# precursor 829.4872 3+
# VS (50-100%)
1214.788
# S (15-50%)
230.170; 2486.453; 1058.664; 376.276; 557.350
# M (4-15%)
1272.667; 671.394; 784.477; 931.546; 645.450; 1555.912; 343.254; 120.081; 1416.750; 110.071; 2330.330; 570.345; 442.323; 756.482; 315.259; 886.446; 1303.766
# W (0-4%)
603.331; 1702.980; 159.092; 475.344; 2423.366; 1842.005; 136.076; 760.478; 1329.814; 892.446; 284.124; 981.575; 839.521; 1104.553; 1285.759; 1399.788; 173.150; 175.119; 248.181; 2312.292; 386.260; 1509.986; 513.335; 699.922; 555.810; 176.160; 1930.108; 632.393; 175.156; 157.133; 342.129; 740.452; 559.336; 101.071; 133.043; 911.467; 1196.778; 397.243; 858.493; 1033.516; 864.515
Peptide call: (+229.16)-LVDNIFPEDPK(+229.16)DGLVK(+229.16) (prob. 99%)
Theoretical neutral mass: 2485.4401 Da | Precursor error: -0.1 ppm | Matched intensity: 74% | Cleavages seen: 12 of 15 | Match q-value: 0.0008 | Source protein: Protein EFR3 homolog A (EFR3A, Q14156) | Location: 19-34 | Organism: Homo sapiens | Residues whose order the peaks leave open: P7-E8, P10-K11, G13-L14
Ions assigned:
376.276  y1+
475.344  y2+
645.450  y4+
760.478  y5+
1214.788  y7+
1329.814  y8+
1555.912  y10+
1702.980  y11+
1930.108  y13+
343.254  b1+
442.323  b2+
557.350  b3+
671.394  b4+
784.477  b5+
931.546  b6+
1272.667  b9+
1842.005  b12+
1196.778  y7-H2O+
315.259  a1+
756.482  a5+
2486.453  prec+
342.129  int PED
570.345  int DPK(+229.16)
740.452  int PK(+229.16)DGL
839.521  int PK(+229.16)DGLV
911.467  int PEDPK(+229.16)D
120.081  imm F
230.170  intact tag

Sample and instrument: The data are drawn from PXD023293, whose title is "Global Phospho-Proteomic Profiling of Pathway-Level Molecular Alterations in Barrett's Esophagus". Biological source: Homo sapiens. Sample details: material: esophageal biopsy; multiplexed: Barrett's esophagus, paired adjacent normal and non-Barrett's control biopsies. The protein sample was treated with trypsin for digestion. Mass spectrometer used: Q Exactive HF-X. These are deconvoluted peaks, so an ion of higher charge, the precursor included, can appear at its 1+ m/z.